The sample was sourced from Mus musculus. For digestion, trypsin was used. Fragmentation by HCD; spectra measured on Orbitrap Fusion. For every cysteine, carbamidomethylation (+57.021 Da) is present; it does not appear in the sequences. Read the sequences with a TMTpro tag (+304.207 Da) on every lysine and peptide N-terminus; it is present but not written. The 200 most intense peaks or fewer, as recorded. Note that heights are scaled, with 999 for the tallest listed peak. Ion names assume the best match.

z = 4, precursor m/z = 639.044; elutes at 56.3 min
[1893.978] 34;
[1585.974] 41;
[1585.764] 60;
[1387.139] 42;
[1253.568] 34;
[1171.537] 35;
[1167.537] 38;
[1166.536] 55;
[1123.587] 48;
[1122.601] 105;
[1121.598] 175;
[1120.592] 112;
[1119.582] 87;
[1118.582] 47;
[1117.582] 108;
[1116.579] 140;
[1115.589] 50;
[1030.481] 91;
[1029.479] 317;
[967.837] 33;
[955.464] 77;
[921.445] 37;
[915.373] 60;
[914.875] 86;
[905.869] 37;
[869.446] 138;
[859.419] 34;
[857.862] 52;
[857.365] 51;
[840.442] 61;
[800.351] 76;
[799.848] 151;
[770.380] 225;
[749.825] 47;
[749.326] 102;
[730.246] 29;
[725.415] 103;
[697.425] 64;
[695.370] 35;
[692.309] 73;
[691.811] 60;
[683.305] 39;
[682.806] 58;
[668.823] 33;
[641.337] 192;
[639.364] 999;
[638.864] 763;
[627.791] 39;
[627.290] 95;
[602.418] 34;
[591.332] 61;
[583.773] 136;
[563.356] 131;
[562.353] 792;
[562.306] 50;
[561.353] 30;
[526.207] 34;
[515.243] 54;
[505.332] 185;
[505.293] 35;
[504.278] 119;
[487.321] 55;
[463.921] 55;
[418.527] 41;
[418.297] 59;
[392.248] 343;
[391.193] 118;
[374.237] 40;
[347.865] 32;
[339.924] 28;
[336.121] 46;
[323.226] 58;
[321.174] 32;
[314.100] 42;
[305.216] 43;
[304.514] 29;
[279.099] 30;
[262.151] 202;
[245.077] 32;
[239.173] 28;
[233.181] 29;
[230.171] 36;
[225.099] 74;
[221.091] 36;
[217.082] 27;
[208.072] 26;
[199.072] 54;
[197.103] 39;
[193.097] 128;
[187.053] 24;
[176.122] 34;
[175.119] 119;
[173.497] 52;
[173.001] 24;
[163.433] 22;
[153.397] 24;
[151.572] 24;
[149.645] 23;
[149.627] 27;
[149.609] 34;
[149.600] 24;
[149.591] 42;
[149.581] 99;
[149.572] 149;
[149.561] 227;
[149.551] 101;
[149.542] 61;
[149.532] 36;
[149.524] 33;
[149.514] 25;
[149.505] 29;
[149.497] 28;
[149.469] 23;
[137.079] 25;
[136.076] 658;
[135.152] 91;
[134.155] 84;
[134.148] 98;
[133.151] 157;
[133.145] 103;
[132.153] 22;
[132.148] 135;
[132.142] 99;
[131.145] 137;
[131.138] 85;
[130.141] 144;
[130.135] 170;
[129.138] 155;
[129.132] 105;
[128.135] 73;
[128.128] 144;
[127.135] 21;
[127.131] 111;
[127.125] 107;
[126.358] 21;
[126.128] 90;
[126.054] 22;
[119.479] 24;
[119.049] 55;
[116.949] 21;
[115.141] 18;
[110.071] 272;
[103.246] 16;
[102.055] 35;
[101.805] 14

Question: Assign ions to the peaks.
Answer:
- 175.119: y1
- 262.151: y2
- 391.193: y3
- 504.278: y4
- 641.337: y5
- 321.174: y5²⁺
- 770.380: y6
- 869.446: y7
- 1029.479: y8
- 515.243: y8²⁺
- 1166.536: y9
- 583.773: y9²⁺
- 1253.568: y10
- 627.290: y10²⁺
- 418.527: y10³⁺
- 691.811: y11²⁺
- 749.326: y12²⁺
- 799.848: y13²⁺
- 857.365: y14²⁺
- 914.875: y15²⁺
- 392.248: b1
- 505.332: b2
- 562.353: b3
- 725.415: b4
- 840.442: b5
- 955.464: b6
- 1171.537: b8
- 682.806: y11-H2O²⁺
- 905.869: y15-H2O²⁺
- 487.321: b2-H2O
- 697.425: a4
- 193.097: int. GY-CO
- 197.103: int. SH-CO
- 199.072: int. DT-H2O
- 217.082: int. DT
- 221.091: int. GY
- 225.099: int. SH
- 245.077: int. DE
- 279.099: int. YD
- 336.121: int. GYD
- 526.207: int. HCVE
- 102.055: immonium E
- 110.071: immonium H
- 136.076: immonium Y
- 305.216: tag ion
- 126.128: tag reporter
- 127.125: tag reporter
- 127.131: tag reporter
- 127.135: tag reporter
- 128.128: tag reporter
- 128.135: tag reporter
- 129.132: tag reporter
- 129.138: tag reporter
- 130.135: tag reporter
- 130.141: tag reporter
- 131.138: tag reporter
- 131.145: tag reporter
- 132.142: tag reporter
- 132.148: tag reporter
- 132.153: tag reporter
- 133.145: tag reporter
- 133.151: tag reporter
- 134.148: tag reporter
- 134.155: tag reporter
- 135.152: tag reporter
- 137.079: immonium Y iso1
- 176.122: y1 iso1
- 563.356: b3 iso1
- 627.791: y10²⁺ iso1
- 683.305: y11-H2O²⁺ iso1
- 692.309: y11²⁺ iso1
- 749.825: y12²⁺ iso1
- 800.351: y13²⁺ iso1
- 857.862: y14²⁺ iso1
- 915.373: y15²⁺ iso1
- 1030.481: y8 iso1
- 1167.537: y9 iso1

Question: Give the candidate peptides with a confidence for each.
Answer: {"SIGYDDTDESHCVEHIESR": 0.99}

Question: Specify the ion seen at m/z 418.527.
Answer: The m/z 418.527 peak is y10³⁺, meaning the last 10 residues (SHCVEHIESR), charge 3+.

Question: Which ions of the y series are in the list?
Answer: y1, y2, y3, y4, y5, y6, y7, y8, y9, y10, y11, y12, y13, y14 and y15.